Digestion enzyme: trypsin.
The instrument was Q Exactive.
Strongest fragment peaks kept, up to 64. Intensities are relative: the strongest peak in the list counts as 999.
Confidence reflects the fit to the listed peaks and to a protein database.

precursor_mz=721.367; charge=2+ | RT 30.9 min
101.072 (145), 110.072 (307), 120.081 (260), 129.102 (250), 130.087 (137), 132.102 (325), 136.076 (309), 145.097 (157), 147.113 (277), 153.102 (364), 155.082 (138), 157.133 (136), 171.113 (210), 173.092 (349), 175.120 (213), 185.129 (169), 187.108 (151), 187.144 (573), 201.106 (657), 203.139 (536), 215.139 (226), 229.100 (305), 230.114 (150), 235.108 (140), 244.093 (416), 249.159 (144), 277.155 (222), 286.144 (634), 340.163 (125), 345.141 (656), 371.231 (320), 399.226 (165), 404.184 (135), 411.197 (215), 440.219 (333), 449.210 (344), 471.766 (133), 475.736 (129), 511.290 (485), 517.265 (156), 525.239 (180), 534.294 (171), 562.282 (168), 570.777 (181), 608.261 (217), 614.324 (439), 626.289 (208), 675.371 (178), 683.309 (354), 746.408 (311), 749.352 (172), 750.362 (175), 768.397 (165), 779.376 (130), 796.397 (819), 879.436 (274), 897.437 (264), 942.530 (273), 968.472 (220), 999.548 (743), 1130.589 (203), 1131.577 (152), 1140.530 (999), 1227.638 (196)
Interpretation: TTHANTGITAGDVAL
Assignment confidence: 0.50
Other contenders: TTHANTGITAGDVAI, probability 0.50
I/L variants: identical fragment masses.
Explained peaks (top candidate):
110.072,imm H
132.102,y(1)
185.129,y(2)-H2O
203.139,y(2)
230.114,int. TAG
244.093,int. AGD
340.163,b(3)
345.141,int. TAGD
399.226,y(4)-H2O
411.197,b(4)
440.219,b(9)-H2O²⁺
475.736,b(10)-H2O²⁺
525.239,b(5)
570.777,b(12)²⁺
626.289,b(6)
683.309,b(7)
768.397,a(8)
779.376,b(8)-NH3
796.397,b(8)
879.436,b(9)-H2O
897.437,b(9)
968.472,b(10)
1140.530,b(12)